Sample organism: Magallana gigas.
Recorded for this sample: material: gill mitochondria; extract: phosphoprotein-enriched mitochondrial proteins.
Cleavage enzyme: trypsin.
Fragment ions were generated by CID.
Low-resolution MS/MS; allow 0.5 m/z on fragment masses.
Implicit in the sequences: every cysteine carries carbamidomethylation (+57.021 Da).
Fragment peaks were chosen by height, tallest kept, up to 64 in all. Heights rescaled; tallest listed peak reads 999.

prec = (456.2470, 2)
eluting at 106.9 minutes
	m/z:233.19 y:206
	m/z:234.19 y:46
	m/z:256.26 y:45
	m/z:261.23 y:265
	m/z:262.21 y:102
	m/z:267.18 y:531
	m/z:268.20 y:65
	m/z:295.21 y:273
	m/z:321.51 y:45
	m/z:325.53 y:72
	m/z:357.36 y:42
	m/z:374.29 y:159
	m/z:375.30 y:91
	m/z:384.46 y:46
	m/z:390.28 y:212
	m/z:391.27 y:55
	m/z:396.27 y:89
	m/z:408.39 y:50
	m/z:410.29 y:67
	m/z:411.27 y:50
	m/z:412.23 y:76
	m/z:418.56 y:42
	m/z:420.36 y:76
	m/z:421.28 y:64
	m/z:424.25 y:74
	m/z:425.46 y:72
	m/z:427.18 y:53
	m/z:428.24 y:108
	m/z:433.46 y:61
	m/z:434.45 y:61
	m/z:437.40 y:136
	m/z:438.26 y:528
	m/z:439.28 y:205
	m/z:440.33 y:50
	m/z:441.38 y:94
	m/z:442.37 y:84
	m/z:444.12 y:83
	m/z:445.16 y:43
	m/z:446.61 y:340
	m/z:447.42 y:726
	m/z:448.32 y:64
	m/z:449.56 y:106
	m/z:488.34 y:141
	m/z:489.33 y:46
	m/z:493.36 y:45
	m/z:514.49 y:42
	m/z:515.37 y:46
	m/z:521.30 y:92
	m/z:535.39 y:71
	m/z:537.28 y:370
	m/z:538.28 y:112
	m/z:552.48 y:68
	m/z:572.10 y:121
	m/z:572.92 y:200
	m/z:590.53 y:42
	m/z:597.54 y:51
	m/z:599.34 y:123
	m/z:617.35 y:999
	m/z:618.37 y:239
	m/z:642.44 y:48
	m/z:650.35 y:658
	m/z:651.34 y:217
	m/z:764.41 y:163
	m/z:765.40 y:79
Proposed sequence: FFELLDK (prob. 99%)
Modified residues: none; Share of listed intensity explained: 50%; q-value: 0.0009; Residues the ladder does not order: none
Identified fragments: y5 = 617.35; p-H2O^2+ = 447.42; b5 = 650.35; a2 = 267.18; b4 = 537.28; b2 = 295.21; y5 isotope = 618.37; b5 isotope = 651.34; y6 = 764.41; y4 = 488.34; y5-H2O = 599.34; b4 isotope = 538.28; a3 = 396.27; b6 = 765.40; b3 = 424.25; y4 isotope = 489.33